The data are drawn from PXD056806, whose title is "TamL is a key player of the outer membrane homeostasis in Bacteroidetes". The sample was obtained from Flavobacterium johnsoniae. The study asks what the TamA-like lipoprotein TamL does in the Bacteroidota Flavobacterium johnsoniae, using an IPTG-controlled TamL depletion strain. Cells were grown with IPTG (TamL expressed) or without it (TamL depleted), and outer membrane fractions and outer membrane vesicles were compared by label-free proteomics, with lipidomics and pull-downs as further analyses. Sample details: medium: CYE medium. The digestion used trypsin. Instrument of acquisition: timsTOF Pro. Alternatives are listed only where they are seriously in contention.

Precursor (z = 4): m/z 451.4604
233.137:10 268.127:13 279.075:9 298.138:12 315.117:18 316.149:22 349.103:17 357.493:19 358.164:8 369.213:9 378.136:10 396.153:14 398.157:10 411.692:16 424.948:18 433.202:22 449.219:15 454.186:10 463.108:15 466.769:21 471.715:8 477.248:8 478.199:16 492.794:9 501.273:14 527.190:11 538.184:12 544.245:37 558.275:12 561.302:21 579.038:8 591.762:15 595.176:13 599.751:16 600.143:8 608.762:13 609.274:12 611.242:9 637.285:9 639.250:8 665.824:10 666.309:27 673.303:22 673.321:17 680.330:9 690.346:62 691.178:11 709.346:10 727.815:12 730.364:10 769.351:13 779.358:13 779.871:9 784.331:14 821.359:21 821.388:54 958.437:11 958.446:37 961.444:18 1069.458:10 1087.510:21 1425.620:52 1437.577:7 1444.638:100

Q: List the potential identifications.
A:
1) ASSLDLEEHMEKEER | 0.99

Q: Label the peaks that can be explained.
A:
ion	m/z
y11	1444.638
y5	690.346
y6	821.388
y8 2+	544.245
int. SLD	316.149
y3	433.202
y4	561.302
y5-NH3	673.321
y9-H2O 2+	599.751
int. EEH	396.153
y9 2+	608.762
y12 2+	779.358
int. SLD-H2O	298.138
y7	958.437
int. EEHM	527.190
y8-H2O	1069.458

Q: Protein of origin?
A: Regulator of cell morphogenesis and NO signaling (SAMN05444388_11232, A0A1M6ZMF3), residues 124 to 138.

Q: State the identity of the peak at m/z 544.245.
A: The peak at m/z 544.245 is assigned to y8 2+, which represents the last 8 residues (EHMEKEER), charge 2+.

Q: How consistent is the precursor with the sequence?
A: The computed m/z is 451.4611; the error is therefore -1.5 ppm.